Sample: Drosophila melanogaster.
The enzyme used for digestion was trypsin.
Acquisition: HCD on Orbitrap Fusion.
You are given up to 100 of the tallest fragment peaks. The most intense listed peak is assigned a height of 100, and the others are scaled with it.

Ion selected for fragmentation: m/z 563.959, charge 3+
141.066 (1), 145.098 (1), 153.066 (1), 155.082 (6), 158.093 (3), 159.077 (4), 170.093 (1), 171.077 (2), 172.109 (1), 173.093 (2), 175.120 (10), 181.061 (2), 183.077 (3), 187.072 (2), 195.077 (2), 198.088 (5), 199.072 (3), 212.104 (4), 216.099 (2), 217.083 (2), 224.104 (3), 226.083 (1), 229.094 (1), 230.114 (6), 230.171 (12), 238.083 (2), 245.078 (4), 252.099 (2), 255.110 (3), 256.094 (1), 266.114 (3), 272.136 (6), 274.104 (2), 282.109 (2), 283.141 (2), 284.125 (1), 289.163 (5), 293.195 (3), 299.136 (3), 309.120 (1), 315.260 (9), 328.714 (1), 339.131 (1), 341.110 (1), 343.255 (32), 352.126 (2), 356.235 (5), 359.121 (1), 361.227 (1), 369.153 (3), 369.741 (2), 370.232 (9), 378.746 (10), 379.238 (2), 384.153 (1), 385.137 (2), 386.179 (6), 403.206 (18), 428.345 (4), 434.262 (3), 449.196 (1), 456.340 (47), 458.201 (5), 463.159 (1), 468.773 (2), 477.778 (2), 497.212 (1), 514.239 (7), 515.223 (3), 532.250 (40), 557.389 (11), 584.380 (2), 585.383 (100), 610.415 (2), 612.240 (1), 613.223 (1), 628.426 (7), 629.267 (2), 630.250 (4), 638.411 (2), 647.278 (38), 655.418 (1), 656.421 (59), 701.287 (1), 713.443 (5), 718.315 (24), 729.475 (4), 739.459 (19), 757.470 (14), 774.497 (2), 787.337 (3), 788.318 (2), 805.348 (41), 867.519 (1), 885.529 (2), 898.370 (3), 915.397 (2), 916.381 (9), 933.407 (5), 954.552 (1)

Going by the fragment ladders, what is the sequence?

The precursor ion at m/z 563.959 carries charge 3+, so its neutral mass is 1688.855 Da.

Beginning at water plus a proton (19.018), read the y ions from the C-terminus:
y1 175.120: +156.102 = R
y2 289.163: +114.043 = N
y3 403.206: +114.043 = N
y4 532.250: +129.044 = E
y5 647.278: +115.028 = D
y6 718.315: +71.037 = A
y7 805.348: +87.033 = S
y8 933.407: +128.059 = Q
From the final y ion to the full peptide (MH+): 756.46 = a gap, left open

b ions, from the N-terminus, starting at a proton (1.007):
b1 343.255: +342.248 = L/I with the terminal +229.16
b2 456.340: +113.085 = L/I
b3 585.383: +129.043 = E
b4 656.421: +71.038 = A
b5 757.470: +101.049 = T
b6 885.529: +128.059 = Q

[TMT6plex]-LLEATQSADENNR matches; calculated mass 1688.853 Da. The ladders do not distinguish L from I.

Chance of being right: 0.99
Ion assignments:
y1 175.120
y2 289.163
y3 403.206
y4 532.250
y5 647.278
y6 718.315
y7 805.348
y8 933.407
b1 343.255
b2 456.340
b3 585.383
b4 656.421
b5 757.470
b6 885.529
y1-NH3 158.093
y2-NH3 272.136
y3-NH3 386.179
y4-H2O 514.239
y4-NH3 515.223
y5-H2O 629.267
y5-NH3 630.250
y6-NH3 701.287
y7-H2O 787.337
y7-NH3 788.318
y8-H2O 915.397
y8-NH3 916.381
y8-H2O²⁺ 458.201
b4-H2O 638.411
b5-H2O 739.459
b6-H2O 867.519
b7-H2O 954.552
a1 315.260
a2 428.345
a3 557.389
a4 628.426
a5 729.475
int(SA-H2O) 141.066
int(AT-CO) 145.098
int(AT-H2O) 155.082
int(SA) 159.077
int(AT) 173.093
int(AD) 187.072
int(QS-H2O) 198.088
int(TQ-H2O) 212.104
int(QS) 216.099
int(DE-CO) 217.083
int(NN) 229.094
int(TQ) 230.114
int(DE) 245.078
int(SAD-H2O) 256.094
int(SAD) 274.104
int(DEN-H2O) 341.110
int(DEN) 359.121
tag ion 230.171